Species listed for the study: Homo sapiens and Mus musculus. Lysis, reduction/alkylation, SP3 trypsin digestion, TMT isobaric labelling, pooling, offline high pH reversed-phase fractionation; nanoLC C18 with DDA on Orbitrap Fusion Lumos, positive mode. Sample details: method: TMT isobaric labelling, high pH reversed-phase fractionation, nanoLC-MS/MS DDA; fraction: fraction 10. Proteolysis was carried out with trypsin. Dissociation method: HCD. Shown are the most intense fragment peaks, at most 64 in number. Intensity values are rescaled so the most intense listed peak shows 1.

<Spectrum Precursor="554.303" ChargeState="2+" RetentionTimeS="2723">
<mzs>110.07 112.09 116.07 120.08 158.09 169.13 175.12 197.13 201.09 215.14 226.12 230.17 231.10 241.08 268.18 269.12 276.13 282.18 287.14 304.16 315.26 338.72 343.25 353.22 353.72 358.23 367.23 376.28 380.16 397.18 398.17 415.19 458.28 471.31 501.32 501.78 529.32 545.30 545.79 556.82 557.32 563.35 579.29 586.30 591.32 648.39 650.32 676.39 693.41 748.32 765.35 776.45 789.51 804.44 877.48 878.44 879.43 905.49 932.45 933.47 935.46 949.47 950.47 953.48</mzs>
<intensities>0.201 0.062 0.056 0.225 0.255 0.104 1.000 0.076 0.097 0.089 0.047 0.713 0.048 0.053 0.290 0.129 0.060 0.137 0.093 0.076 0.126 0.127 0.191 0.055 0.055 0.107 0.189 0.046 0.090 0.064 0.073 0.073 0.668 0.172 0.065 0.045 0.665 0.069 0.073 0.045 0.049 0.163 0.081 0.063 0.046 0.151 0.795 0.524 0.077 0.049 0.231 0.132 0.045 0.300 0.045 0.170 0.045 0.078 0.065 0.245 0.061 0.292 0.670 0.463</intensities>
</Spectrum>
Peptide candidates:
1) [+229.1629]-LDAFQER [confident]
Chemical formula: C46[13C]4H79N12[15N]O15
Theoretical neutral mass: 1106.5923 Da
Backbone bonds with an ion: 6 of 6
Source protein: Scaffold attachment factor B2 (Safb2, Q80YR5)
Organism: Mus musculus
Peaks accounted for:
m/z 175.12: y1
m/z 304.16: y2
m/z 579.29: y4
m/z 650.32: y5
m/z 765.35: y6
m/z 343.25: b1
m/z 458.28: b2
m/z 529.32: b3
m/z 676.39: b4
m/z 804.44: b5
m/z 158.09: y1-NH3
m/z 287.14: y2-NH3
m/z 415.19: y3-NH3
m/z 748.32: y6-NH3
m/z 315.26: a1
m/z 501.32: a3
m/z 648.39: a4
m/z 776.45: a5
m/z 545.30: prec-H2O 2+
m/z 545.79: prec-NH3 2+
m/z 276.13: FQ internal
m/z 112.09: immonium R-NH3
m/z 120.08: immonium F
m/z 230.17: intact tag